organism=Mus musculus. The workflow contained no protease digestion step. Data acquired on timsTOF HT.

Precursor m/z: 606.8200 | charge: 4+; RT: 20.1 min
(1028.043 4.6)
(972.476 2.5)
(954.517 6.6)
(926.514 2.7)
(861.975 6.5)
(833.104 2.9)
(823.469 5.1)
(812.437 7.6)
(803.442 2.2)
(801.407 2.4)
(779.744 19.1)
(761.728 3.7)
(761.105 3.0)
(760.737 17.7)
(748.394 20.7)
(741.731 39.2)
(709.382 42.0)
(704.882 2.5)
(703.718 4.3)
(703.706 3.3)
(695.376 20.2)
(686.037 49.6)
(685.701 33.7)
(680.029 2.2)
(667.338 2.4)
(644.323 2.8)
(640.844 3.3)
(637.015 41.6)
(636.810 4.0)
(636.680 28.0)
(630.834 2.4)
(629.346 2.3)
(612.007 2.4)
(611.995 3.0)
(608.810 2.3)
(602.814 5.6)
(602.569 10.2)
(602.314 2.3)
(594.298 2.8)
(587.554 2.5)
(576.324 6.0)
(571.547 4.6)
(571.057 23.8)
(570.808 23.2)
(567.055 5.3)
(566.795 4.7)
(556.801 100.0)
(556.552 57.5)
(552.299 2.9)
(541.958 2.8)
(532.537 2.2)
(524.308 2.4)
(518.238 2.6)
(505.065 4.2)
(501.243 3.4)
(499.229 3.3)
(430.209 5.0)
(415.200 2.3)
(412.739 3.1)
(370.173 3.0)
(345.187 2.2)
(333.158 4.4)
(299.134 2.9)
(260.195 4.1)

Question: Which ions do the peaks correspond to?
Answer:
y2: 260.195
y6: 695.376
y7: 823.469
y10++: 576.324
y11++: 640.844
y12++: 704.882
y13++: 748.394
y14++: 812.437
y14+++: 541.958
y15++: 861.975
y17++: 954.517
y17+++: 636.680
y18++: 1028.043
y18+++: 685.701
y19+++: 709.382
y20+++: 741.731
y20++++: 556.552
y21+++: 760.737
y21++++: 570.808
y22+++: 779.744
b4: 299.134
b5: 370.173
b16++: 801.407
y14-H2O++: 803.442
b6-H2O: 499.229
prec-H2O++++: 602.314
prec-NH3++++: 602.569
FGQ internal: 333.158
PAFGQ internal: 501.243
y20++++ M+1: 556.801
y21++++ M+1: 571.057
y17+++ M+1: 637.015
y18+++ M+1: 686.037

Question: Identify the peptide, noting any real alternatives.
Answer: SGGPAFGQVKSQESQIKSYGQLK - very high, 99%